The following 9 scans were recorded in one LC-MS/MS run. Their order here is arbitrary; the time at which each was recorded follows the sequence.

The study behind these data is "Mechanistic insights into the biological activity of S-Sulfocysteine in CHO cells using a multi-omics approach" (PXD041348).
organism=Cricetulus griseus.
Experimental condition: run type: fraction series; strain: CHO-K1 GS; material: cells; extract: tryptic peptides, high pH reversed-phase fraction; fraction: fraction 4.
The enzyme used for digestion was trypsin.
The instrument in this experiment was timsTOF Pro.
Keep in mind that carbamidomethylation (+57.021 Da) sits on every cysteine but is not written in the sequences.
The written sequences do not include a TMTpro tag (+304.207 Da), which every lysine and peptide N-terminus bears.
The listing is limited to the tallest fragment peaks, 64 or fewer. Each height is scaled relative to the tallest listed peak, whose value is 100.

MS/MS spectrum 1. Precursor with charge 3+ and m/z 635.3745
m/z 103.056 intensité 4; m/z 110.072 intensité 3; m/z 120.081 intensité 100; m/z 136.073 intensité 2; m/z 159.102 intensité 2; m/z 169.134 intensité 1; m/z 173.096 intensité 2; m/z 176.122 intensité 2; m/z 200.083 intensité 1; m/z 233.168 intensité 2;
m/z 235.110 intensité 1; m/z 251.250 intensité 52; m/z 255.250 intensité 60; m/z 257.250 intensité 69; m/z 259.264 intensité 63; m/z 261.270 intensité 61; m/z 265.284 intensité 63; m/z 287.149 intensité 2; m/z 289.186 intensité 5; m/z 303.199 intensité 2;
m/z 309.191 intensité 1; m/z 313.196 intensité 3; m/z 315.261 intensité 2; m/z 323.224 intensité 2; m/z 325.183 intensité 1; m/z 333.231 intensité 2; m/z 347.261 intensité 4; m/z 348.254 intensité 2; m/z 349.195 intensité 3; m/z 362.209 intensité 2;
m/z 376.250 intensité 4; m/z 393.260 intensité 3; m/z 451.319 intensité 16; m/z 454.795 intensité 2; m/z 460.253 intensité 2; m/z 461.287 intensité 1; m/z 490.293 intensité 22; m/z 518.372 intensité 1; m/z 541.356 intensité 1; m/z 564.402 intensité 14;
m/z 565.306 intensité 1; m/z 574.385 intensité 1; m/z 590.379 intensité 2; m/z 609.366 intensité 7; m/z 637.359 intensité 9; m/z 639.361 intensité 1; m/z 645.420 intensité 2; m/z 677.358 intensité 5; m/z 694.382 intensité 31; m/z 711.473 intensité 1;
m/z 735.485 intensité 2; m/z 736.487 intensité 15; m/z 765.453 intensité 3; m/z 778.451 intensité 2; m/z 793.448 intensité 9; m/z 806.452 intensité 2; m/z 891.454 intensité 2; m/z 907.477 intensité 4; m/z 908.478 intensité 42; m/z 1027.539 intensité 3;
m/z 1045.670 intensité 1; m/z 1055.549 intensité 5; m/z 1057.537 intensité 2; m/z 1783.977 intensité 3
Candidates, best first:
1) ANFGVDFLTALK	99%
Peak annotations: {"y1": 451.319, "y2": 564.402, "y4": 736.487, "b1": 376.250, "b2": 490.293, "b3": 637.359, "b4": 694.382, "b5": 793.448, "b6": 908.478, "b7": 1055.549, "b4-NH3": 677.358, "b6-NH3": 891.454, "a1": 348.254, "a3": 609.366, "a5": 765.453, "int FLT": 362.209, "F immonium": 120.081}
Retention time: 164.7 min

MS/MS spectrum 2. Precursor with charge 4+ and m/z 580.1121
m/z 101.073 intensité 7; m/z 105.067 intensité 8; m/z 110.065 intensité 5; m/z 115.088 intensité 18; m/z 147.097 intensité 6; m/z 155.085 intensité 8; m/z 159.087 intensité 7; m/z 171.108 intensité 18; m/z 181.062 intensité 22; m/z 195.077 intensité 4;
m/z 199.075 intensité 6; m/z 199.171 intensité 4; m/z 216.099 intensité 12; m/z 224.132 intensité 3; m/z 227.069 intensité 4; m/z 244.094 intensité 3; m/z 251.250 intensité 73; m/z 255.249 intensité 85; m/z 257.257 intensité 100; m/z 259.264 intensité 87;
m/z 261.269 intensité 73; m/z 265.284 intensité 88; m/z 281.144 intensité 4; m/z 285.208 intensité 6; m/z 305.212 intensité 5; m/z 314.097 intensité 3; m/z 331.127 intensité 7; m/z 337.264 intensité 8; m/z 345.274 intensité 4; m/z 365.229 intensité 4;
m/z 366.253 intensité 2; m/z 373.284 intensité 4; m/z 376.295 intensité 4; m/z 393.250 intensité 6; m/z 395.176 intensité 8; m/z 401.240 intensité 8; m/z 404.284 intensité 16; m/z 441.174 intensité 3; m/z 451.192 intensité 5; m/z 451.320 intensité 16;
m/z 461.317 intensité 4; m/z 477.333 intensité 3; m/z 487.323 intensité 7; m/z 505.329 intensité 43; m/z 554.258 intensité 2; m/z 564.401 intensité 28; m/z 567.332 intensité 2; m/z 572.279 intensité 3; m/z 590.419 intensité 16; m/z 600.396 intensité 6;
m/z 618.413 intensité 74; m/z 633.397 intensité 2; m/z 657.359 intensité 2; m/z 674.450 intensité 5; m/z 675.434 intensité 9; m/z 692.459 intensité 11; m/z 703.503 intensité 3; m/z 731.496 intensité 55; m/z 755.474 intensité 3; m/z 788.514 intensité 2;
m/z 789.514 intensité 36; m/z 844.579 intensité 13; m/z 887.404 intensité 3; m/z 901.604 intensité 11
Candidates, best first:
1) VTILLGASQDLIPQLK	99%
Peak annotations: {"y1": 451.320, "y2": 564.401, "y3": 692.459, "y4": 789.514, "b1": 404.284, "b2": 505.329, "b3": 618.413, "b4": 731.496, "b5": 844.579, "b6": 901.604, "y3-H2O": 674.450, "y3-NH3": 675.434, "b2-H2O": 487.323, "b3-H2O": 600.396, "a2": 477.333, "a3": 590.419, "a4": 703.503, "int GAS": 216.099, "whole tag": 305.212}
Retention time: 170.3 min

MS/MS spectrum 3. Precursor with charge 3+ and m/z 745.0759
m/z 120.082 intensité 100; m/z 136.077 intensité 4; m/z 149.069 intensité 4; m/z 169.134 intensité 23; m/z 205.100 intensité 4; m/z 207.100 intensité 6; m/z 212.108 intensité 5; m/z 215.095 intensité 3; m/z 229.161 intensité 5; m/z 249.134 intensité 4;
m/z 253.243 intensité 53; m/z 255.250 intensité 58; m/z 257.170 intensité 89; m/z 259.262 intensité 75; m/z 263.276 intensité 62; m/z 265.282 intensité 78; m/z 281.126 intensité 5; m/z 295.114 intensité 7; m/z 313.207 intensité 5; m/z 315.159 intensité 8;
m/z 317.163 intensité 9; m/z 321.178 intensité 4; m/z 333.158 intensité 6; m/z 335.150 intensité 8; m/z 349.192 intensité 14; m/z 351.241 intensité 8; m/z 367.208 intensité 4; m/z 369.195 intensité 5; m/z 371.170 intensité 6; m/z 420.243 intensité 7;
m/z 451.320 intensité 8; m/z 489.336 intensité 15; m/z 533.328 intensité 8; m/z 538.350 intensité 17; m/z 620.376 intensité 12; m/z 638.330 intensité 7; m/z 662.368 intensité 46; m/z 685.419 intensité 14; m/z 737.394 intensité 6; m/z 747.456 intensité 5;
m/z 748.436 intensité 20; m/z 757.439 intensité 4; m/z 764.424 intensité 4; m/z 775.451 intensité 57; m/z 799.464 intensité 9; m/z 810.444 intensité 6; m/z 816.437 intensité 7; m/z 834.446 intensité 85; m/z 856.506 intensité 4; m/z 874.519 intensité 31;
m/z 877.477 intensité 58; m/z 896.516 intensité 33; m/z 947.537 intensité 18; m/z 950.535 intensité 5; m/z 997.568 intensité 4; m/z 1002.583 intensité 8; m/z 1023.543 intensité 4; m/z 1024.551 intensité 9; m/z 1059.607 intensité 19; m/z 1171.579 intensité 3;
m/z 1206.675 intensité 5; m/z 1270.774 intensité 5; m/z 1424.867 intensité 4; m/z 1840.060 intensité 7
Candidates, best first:
1) DLELVQGFMPNFSK	99%
Peak annotations: {"y1": 451.320, "y2": 538.350, "y3": 685.419, "y4": 799.464, "y5": 896.516, "b1": 420.243, "b2": 533.328, "b3": 662.368, "b4": 775.451, "b5": 874.519, "b6": 1002.583, "b7": 1059.607, "b8": 1206.675, "b4-H2O": 757.439, "b5-H2O": 856.506, "a4": 747.456, "int QGF": 333.158, "F immonium": 120.082}
Likely co-fragmented peptide: LAMQEFM(ox)ILPVGASTFR, 3+, precursor 744.40. Ions: b2 489.336, b3 620.376, y6 638.330, y7 737.394, b4 748.436, y8 834.446, b5 877.477, y9 947.537, b6 1024.551, b7 1171.579
Retention time: 163.6 min

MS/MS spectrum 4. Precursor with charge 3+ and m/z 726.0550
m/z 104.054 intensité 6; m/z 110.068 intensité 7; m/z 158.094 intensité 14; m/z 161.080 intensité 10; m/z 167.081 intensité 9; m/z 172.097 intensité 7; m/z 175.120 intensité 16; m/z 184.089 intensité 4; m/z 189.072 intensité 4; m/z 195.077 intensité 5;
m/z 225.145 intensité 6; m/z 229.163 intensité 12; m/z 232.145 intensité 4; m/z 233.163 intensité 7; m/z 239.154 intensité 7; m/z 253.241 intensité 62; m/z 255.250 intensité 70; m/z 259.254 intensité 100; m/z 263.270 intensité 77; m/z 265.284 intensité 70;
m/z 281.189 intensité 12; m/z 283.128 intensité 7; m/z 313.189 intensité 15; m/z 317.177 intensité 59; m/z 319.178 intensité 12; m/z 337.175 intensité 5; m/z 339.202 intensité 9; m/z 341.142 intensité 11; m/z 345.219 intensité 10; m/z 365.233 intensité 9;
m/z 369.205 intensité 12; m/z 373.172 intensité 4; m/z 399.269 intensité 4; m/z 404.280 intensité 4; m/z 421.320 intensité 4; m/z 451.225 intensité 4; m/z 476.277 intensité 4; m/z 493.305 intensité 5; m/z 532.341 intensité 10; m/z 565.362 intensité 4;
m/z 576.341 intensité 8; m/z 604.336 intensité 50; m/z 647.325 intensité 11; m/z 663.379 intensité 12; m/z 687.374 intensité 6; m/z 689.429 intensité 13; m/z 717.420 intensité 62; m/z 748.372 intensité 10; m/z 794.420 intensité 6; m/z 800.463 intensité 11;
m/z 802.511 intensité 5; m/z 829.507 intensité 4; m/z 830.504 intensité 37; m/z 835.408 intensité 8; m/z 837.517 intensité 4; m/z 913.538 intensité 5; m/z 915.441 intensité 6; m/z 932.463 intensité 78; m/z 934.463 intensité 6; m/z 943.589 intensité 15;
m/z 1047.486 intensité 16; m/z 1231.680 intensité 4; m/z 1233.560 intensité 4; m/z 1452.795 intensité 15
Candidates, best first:
1) NGQILLWDPSTGMQVGR	99%
Peak annotations: {"y1": 175.120, "y6": 647.325, "y7": 748.372, "y8": 835.408, "y9": 932.463, "y10": 1047.486, "y11": 1233.560, "b2": 476.277, "b3": 604.336, "b4": 717.420, "b5": 830.504, "b6": 943.589, "y1-NH3": 158.094, "y9-NH3": 915.441, "a3": 576.341, "a4": 689.429, "a5": 802.511, "M immonium": 104.054}
Retention time: 137.1 min

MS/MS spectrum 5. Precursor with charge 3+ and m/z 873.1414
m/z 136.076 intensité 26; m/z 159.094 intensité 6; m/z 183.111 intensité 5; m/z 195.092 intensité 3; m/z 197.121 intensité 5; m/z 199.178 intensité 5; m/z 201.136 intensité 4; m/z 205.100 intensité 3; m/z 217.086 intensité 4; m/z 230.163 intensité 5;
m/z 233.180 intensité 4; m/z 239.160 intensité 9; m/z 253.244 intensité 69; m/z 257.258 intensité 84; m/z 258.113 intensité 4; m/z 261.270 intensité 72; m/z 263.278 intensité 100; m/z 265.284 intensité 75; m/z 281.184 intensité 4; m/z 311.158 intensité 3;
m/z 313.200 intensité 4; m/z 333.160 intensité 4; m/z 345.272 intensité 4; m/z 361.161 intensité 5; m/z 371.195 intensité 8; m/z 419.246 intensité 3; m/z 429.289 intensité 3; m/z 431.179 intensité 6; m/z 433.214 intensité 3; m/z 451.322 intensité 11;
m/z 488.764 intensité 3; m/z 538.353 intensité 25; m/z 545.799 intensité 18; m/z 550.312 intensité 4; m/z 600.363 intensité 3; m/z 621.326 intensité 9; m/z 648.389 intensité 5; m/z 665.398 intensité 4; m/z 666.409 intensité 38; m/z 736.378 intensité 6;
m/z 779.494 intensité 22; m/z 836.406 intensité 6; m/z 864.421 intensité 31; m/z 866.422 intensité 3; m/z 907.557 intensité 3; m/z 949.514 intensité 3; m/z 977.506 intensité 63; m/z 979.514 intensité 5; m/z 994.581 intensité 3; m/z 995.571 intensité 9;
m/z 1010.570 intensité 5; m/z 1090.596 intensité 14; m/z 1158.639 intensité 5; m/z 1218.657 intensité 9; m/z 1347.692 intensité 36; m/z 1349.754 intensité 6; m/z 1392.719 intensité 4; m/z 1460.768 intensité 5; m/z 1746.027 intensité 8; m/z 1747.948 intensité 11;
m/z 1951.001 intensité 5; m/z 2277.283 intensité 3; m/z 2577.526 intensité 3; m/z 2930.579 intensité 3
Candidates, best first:
1) NMADQIIQEIYSQIQSK	99%
Peak annotations: {"y1": 451.322, "y2": 538.353, "y3": 666.409, "y4": 779.494, "y5": 907.557, "y6": 994.581, "b3": 621.326, "b5": 864.421, "b6": 977.506, "b7": 1090.596, "b8": 1218.657, "b9": 1347.692, "b10": 1460.768, "y3-H2O": 648.389, "a6": 949.514, "int IQE": 371.195, "Y immonium": 136.076}
Retention time: 174.0 min

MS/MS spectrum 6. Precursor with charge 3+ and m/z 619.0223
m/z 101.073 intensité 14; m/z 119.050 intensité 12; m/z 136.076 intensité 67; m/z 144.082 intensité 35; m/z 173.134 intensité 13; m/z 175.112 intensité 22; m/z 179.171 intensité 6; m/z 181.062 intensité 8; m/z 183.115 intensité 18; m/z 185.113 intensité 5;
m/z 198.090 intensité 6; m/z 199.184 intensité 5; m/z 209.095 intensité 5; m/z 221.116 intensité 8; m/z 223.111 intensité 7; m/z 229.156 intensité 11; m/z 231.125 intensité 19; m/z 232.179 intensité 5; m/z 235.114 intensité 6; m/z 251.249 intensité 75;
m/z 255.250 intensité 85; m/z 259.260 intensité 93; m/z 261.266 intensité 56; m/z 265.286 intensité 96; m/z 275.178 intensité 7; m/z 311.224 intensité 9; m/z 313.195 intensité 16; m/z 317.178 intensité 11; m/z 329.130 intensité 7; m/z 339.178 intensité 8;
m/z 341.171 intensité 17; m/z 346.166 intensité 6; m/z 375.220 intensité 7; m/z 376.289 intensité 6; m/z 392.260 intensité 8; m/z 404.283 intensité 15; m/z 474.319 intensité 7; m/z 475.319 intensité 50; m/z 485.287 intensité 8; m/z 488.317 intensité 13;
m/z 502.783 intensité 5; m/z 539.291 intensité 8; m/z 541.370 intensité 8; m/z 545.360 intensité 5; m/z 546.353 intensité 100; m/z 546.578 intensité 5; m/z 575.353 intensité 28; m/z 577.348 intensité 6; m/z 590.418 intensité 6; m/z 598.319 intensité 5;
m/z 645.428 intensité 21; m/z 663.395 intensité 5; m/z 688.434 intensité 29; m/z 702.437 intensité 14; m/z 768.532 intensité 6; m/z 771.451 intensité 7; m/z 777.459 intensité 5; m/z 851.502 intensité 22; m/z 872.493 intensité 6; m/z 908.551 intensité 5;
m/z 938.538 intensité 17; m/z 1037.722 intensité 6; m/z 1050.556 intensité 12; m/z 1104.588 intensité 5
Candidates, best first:
1) VAAVGSQSYLSSILR	99%
Peak annotations: {"y4": 488.317, "y5": 575.353, "y6": 688.434, "y7": 851.502, "y8": 938.538, "b1": 404.283, "b2": 475.319, "b3": 546.353, "b4": 645.428, "b5": 702.437, "a1": 376.289, "Y immonium": 136.076}
Retention time: 132.6 min

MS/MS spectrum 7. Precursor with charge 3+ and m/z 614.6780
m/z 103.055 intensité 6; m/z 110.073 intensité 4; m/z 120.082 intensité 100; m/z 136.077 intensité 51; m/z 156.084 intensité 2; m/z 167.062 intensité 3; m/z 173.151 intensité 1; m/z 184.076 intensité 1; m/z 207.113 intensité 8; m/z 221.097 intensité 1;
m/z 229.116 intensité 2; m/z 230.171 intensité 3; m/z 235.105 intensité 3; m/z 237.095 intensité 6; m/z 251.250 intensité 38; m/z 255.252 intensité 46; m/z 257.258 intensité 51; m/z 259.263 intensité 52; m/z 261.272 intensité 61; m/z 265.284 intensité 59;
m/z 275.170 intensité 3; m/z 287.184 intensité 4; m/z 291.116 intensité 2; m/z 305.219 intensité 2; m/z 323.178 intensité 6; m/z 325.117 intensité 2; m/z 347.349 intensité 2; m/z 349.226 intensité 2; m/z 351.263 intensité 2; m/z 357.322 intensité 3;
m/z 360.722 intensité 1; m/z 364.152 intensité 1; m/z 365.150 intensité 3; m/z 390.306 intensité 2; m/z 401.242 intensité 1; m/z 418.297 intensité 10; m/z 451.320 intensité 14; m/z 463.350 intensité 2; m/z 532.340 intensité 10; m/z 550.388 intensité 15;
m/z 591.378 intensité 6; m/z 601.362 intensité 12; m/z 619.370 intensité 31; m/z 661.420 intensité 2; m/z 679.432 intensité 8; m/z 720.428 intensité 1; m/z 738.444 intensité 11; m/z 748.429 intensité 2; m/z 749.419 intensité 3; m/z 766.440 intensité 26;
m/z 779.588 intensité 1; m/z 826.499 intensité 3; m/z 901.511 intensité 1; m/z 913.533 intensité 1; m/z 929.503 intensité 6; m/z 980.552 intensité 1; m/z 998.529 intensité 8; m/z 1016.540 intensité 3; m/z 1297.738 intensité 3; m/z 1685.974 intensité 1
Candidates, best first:
1) INSFYSFEVK	99%
Peak annotations: {"y1": 451.320, "y2": 550.388, "y3": 679.432, "y4": 826.499, "y5": 913.533, "b1": 418.297, "b2": 532.340, "b3": 619.370, "b4": 766.440, "b5": 929.503, "b6": 1016.540, "y3-H2O": 661.420, "b3-H2O": 601.362, "b4-H2O": 748.429, "b4-NH3": 749.419, "b6-H2O": 998.529, "a1": 390.306, "a3": 591.378, "a4": 738.444, "a5": 901.511, "int EV": 229.116, "int SFE": 364.152, "F immonium": 120.082, "Y immonium": 136.077}
Retention time: 133.1 min

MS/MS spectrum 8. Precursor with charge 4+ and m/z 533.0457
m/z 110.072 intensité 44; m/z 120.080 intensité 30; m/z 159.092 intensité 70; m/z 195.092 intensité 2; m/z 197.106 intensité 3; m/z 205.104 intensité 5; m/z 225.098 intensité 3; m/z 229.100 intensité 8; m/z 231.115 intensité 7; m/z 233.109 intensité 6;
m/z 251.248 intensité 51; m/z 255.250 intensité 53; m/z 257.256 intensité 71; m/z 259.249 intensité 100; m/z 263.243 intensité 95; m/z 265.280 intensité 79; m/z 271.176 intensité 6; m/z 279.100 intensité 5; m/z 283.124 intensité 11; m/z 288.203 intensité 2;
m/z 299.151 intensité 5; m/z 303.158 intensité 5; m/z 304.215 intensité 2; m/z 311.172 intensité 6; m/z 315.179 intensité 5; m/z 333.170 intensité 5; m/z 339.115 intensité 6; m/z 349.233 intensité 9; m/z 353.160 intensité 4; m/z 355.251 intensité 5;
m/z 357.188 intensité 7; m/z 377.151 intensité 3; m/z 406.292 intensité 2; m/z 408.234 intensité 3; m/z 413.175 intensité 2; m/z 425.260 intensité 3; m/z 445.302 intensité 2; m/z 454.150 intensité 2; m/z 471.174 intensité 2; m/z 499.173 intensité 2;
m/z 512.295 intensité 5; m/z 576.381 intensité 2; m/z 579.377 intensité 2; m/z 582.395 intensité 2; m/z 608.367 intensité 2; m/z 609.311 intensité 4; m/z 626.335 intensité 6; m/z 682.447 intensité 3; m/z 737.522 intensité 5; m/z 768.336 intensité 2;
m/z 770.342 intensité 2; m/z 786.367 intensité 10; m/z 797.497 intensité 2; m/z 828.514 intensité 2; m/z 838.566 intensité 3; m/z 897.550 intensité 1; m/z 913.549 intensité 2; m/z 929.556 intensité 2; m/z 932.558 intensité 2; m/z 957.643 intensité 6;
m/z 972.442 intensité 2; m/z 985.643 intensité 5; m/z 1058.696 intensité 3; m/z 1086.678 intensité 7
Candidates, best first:
1) KTFTAWCNSHLR	99%
Peak annotations: {"y2": 288.203, "y3": 425.260, "y4": 512.295, "y5": 626.335, "y6": 786.367, "y7": 972.442, "b1": 737.522, "b2": 838.566, "b3": 985.643, "b4": 1086.678, "y2-NH3": 271.176, "y3-NH3": 408.234, "y5-NH3": 609.311, "a3": 957.643, "int CNSH": 499.173, "H immonium": 110.072, "F immonium": 120.080, "W immonium": 159.092}
Retention time: 80.0 min

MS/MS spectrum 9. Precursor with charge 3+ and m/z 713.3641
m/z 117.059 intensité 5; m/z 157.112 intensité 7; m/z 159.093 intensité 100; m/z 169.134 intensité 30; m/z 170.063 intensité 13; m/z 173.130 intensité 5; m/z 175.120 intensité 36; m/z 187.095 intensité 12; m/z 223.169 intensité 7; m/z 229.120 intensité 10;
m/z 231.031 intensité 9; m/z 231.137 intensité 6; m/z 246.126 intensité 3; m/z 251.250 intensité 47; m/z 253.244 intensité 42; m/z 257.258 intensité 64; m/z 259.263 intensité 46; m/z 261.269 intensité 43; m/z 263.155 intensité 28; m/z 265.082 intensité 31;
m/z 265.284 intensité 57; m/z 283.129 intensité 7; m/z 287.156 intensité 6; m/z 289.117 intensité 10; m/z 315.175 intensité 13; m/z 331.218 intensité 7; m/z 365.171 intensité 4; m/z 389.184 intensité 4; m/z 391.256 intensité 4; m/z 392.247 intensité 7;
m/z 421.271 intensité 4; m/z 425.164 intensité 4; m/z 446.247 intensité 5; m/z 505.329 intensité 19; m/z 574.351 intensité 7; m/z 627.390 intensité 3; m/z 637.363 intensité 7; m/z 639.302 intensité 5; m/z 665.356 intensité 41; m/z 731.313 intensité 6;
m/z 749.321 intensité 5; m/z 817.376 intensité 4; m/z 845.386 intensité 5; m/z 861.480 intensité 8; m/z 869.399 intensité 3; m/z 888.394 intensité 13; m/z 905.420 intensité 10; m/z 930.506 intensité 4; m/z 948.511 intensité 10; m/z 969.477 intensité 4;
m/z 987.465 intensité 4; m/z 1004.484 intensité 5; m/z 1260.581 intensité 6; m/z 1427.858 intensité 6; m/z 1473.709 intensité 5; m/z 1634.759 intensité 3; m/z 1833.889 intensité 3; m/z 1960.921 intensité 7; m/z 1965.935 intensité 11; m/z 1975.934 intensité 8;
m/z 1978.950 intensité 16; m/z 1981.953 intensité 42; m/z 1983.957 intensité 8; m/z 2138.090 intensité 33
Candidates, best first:
1) SLCPVSWVSAWDDRR	99%
Peak annotations: {"y1": 175.120, "y2": 331.218, "y3": 446.247, "y7": 905.420, "y8": 1004.484, "y10++": 639.302, "y12": 1473.709, "y13++": 817.376, "b1": 392.247, "b2": 505.329, "b3": 665.356, "b5": 861.480, "b6": 948.511, "y5-H2O++": 365.171, "y7-NH3": 888.394, "y8-NH3": 987.465, "y10-NH3": 1260.581, "b6-H2O": 930.506, "a3": 637.363, "W immonium": 159.093}
Retention time: 132.7 min